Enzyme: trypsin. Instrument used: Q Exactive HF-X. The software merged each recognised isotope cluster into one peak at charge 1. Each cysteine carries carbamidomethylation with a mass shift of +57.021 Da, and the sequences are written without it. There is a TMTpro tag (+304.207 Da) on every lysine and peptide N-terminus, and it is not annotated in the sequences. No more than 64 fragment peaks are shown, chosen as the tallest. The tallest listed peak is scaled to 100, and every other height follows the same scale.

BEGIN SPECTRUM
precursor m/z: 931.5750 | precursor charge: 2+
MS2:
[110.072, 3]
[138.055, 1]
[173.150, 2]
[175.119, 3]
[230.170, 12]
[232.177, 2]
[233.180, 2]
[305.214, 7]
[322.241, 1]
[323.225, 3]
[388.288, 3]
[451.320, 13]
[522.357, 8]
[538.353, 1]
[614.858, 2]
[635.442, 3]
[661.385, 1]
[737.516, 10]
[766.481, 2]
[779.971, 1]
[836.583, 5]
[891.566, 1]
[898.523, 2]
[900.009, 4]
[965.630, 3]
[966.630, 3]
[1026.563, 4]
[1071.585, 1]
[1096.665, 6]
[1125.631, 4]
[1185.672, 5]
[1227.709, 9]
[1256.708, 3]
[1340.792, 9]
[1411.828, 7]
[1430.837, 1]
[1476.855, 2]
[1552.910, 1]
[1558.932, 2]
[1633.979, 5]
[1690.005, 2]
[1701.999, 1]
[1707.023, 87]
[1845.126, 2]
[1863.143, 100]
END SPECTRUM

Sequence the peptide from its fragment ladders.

Neutral mass 1861.135 Da (precursor m/z 931.5750, 2+).

y series, C-terminal end first, starting from the mass of water plus a proton (19.018):
y1 451.320: +432.302 = K(+304.21)
y2 522.357: +71.037 = A
y3 635.442: +113.085 = L/I
y4 766.481: +131.039 = M
y6 1026.563: +260.082 = a gap (could be E + M, in either order)
y7 1125.631: +99.068 = V
The whole peptide (MH+) lies 736.51 above the last y ion, matching K(+304.21) with the terminal +304.21

b ions read from the N-terminal end; the starting point is a proton (1.007):
b1 737.516: +736.509 = K(+304.21) with the terminal +304.21
b2 836.583: +99.067 = V
b3 965.630: +129.047 = E
b4 1096.665: +131.035 = M
b5 1227.709: +131.044 = M
b6 1340.792: +113.083 = L/I
b7 1411.828: +71.036 = A
The whole peptide (MH+ - H2O) lies 432.30 above the last b ion, matching K(+304.21)

KVEMMIAK is the matched peptide, and its calculated mass is 1861.135 Da. Note that the steps do not separate L from I.

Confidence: 99%
Assigned peaks:
451.32	y1
737.52	b1
1227.71	b5
1340.79	b6
522.36	y2
305.21	tag ion
1411.83	b7
1096.67	b4
836.58	b2
1125.63	y7
1026.56	y6
635.44	y3
966.63	b3 13C
965.63	b3
766.48	y4